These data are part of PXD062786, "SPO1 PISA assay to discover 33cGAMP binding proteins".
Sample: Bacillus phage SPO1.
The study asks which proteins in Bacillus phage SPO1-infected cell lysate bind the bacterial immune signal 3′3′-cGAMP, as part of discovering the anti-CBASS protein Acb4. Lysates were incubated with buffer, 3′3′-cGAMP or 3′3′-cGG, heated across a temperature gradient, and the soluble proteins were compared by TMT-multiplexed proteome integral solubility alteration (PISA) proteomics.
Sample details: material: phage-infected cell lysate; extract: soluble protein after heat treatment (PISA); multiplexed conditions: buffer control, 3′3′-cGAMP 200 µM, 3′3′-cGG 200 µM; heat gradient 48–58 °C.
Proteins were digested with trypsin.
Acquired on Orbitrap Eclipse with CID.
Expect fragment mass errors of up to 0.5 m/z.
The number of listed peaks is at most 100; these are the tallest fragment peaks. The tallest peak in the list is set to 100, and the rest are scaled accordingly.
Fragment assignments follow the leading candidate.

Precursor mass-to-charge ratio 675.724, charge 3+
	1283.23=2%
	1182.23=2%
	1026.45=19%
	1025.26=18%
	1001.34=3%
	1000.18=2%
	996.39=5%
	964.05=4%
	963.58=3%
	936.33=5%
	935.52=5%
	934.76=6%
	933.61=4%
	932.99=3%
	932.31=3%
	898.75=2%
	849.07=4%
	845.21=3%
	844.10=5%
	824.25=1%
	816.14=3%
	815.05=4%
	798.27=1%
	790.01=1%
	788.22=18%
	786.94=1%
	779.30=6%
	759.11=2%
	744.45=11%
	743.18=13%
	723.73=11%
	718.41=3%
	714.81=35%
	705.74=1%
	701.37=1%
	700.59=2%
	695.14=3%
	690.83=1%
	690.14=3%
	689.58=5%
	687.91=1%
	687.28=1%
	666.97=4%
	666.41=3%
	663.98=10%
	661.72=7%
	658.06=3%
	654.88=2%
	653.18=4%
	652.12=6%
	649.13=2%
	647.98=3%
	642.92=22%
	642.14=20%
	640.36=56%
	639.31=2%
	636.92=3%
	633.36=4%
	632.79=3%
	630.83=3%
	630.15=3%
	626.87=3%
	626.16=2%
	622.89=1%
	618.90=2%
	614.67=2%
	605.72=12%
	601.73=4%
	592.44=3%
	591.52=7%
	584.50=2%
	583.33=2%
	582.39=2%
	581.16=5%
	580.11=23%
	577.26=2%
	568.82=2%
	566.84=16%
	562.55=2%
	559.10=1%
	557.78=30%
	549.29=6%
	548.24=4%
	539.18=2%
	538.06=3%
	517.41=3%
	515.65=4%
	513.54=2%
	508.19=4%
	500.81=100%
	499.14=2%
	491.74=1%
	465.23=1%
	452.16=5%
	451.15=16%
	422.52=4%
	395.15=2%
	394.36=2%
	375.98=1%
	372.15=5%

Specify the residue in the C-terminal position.
Lysine, written K.

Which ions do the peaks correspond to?
y1 +K[TMTpro] at 451.15, y2 +S at 538.06, y3 +N at 652.12, y6 +PIY at 1025.26, b4 at 788.22, b6 2+ +PD at 500.81, b8 2+ +PI at 605.72, b10 2+ +YN at 744.45, y1 isotope at 452.16

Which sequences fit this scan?
[TMTpro]-RDVLPDPIYNSK[TMTpro] - good

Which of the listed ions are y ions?
y1, y2, y3 and y6.

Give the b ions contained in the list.
b4, b6, b8 and b10.

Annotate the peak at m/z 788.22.
Peak m/z 788.22 -> b4: the first 4 residues (RDVL), charge 1+.

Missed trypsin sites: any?
The chain stayed uncut after R1, which makes 1.